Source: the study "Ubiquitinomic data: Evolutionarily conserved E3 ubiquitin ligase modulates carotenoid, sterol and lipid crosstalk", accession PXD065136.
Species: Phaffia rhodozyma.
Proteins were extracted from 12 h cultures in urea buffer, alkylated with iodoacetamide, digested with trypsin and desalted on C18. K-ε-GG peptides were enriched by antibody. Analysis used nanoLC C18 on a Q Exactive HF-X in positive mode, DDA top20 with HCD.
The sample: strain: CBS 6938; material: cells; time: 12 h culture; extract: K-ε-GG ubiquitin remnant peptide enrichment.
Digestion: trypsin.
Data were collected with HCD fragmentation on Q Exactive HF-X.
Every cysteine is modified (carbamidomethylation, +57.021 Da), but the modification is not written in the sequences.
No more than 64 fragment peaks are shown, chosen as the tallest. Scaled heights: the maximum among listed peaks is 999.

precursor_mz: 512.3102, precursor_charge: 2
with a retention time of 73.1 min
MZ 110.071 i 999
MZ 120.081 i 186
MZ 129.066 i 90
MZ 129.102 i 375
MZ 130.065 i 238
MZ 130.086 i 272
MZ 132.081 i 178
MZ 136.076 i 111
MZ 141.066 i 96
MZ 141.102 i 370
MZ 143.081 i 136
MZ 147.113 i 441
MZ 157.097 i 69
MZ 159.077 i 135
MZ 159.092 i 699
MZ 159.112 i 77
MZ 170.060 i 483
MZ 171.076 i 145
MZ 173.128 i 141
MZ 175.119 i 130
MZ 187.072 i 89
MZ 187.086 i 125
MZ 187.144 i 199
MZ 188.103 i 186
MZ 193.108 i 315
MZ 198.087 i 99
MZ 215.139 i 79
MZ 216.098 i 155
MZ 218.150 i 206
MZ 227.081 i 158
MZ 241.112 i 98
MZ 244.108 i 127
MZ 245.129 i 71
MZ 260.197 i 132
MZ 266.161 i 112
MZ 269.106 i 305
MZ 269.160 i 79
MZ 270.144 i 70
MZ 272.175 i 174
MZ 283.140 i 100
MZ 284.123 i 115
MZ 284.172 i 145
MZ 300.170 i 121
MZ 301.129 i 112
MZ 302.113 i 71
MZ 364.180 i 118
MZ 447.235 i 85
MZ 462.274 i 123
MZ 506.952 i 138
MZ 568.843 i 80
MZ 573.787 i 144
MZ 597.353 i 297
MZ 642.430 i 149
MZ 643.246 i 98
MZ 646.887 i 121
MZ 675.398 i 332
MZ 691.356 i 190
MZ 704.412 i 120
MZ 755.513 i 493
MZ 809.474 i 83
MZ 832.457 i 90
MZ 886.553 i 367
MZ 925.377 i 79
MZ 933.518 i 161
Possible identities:
#1 HMLIQLLR (prob. 95%)
Molecular formula: C46H82N14O10S; Calculated mass: 1022.6059 Da; Mass error: -0.1 ppm; Explained intensity: 22%; Backbone bonds with an ion: 4 of 7; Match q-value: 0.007; Source protein: COP9 signalosome complex subunit 3 (A0A0F7SGQ1); Neutral mass: 1022.606 Da; Order not shown by the fragments: I4-L7
What each peak is: immonium H = 110.071, y6 = 755.513, y7 = 886.553, b2 = 269.106, y5 = 642.430, y1 = 175.119, b3-H2O = 364.180, a2 = 241.112